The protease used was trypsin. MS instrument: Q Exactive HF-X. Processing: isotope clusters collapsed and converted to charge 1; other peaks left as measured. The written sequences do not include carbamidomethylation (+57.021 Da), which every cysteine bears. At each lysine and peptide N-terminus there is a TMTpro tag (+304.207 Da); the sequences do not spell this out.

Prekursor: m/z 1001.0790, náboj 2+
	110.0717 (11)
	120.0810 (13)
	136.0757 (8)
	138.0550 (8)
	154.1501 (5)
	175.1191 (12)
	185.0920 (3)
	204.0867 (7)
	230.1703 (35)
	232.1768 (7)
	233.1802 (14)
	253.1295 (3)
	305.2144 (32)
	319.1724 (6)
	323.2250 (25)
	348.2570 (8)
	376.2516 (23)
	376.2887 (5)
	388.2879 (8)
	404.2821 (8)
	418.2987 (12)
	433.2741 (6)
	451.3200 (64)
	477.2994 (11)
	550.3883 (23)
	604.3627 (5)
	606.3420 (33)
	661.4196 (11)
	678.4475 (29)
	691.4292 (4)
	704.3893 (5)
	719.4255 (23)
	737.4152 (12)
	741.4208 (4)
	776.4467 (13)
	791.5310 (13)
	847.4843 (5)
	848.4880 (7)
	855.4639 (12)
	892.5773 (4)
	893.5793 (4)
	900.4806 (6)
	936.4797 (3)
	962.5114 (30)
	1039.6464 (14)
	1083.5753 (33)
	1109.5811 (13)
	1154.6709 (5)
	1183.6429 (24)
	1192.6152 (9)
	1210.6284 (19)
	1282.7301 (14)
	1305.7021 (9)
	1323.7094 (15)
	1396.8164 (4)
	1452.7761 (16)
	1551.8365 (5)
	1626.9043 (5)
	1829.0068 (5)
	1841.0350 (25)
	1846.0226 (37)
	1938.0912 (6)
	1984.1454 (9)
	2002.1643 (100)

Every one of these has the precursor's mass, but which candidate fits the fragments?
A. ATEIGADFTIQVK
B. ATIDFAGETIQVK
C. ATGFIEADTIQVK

Option A. b and y ions matched in the spectrum: 18 for A, 10 for B and 10 for C.

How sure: high
Peak labels: 451.3200 y1, 550.3883 y2, 678.4475 y3, 791.5310 y4, 892.5773 y5, 1039.6464 y6, 1154.6709 y7, 1282.7301 y9, 376.2516 b1, 477.2994 b2, 606.3420 b3, 719.4255 b4, 776.4467 b5, 847.4843 b6, 962.5114 b7, 1109.5811 b8, 1210.6284 b9, 1323.7094 b10, 661.4196 y3-NH3, 1192.6152 b9-H2O, 1305.7021 b10-H2O, 348.2570 a1, 691.4292 a4, 120.0810 F immonium, 305.2144 tag ion